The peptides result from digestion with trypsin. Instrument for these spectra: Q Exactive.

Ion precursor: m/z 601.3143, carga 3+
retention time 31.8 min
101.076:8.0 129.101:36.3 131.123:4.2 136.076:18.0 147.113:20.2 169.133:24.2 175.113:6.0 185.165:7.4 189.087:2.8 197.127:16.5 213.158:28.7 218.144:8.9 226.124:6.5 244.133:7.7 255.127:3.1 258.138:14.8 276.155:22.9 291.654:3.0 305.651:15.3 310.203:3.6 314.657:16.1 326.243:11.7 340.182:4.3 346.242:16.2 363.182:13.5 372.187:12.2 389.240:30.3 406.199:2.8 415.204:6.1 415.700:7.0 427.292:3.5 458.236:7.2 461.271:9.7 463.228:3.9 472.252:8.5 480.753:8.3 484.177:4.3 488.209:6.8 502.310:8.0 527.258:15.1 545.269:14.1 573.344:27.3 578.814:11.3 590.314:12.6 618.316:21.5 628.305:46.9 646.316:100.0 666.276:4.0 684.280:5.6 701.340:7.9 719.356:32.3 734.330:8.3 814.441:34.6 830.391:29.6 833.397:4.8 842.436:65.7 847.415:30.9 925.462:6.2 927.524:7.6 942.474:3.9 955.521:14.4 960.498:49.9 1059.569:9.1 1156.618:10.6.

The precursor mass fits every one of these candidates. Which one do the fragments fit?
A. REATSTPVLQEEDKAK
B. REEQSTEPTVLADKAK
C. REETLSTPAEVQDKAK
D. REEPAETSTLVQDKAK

A: REATSTPVLQEEDKAK. Tally of matched b and y ions: 17 for A, 3 for B, 3 for C and 3 for D.

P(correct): 99%
Peaks accounted for: 147.113 is y1, 346.242 is y3, 461.271 is y4, 590.314 is y5, 719.356 is y6, 847.415 is y7, 960.498 is y8, 480.753 is y8++, 1059.569 is y9, 1156.618 is y10, 578.814 is y10++, 458.236 is b4, 545.269 is b5, 646.316 is b6, 372.187 is b7++, 842.436 is b8, 955.521 is b9, 129.101 is y1-H2O, 701.340 is y6-H2O, 830.391 is y7-NH3, 415.204 is y7-H2O++, 415.700 is y7-NH3++, 527.258 is b5-H2O, 628.305 is b6-H2O, 314.657 is b6-H2O++, 363.182 is b7-H2O++, 618.316 is a6, 814.441 is a8, 927.524 is a9, 169.133 is PV-CO internal, 185.165 is VL-CO internal, 189.087 is TS internal, 197.127 is PV internal, 213.158 is VL internal